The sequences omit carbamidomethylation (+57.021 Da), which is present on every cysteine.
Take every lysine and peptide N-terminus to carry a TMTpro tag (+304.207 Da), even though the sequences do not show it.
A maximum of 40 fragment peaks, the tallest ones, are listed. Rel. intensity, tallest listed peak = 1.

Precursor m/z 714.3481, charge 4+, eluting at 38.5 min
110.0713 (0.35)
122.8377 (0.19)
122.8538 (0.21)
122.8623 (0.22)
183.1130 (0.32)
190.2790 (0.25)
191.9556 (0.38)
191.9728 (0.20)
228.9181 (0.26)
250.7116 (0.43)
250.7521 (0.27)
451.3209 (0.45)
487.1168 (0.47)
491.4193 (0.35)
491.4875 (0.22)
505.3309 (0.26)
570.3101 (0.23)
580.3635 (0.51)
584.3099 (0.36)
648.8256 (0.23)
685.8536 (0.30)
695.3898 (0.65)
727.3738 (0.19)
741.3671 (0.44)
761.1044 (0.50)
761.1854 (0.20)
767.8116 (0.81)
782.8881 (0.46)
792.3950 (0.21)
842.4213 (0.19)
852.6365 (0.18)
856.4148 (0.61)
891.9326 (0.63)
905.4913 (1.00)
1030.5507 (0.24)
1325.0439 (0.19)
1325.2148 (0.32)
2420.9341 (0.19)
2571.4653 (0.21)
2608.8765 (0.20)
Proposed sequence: VTHETSAHEGQTEAPS[+79.9663]IDEK, probability 0.99
Calculated mass: 2853.3679 Da | Intensity explained: 37% | Backbone bonds with an ion: 10 of 19 | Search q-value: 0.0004 | Residues whose order the peaks leave open: V1-T2, H3-A7, G10-Q11, T12-E13, P15-I17
Interpreted peaks: imm H (110.0713) | y1 (451.3209) | b2 (505.3309) | y2 (580.3635) | b8++ (584.3099) | b9++ (648.8256) | y3 (695.3898) | b11++ (741.3671) | b12-H2O++ (782.8881) | b13++ (856.4148) | b14++ (891.9326) | b7 (1030.5507)

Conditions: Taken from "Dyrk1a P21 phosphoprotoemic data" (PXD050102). The sample was sourced from Mus musculus. Conditions of this sample: material: whole brain; time: postnatal day 21; extract: phosphopeptide immunoaffinity enrichment. Proteins were subjected to digestion with trypsin. Recorded with HCD fragmentation (instrument: Orbitrap Fusion).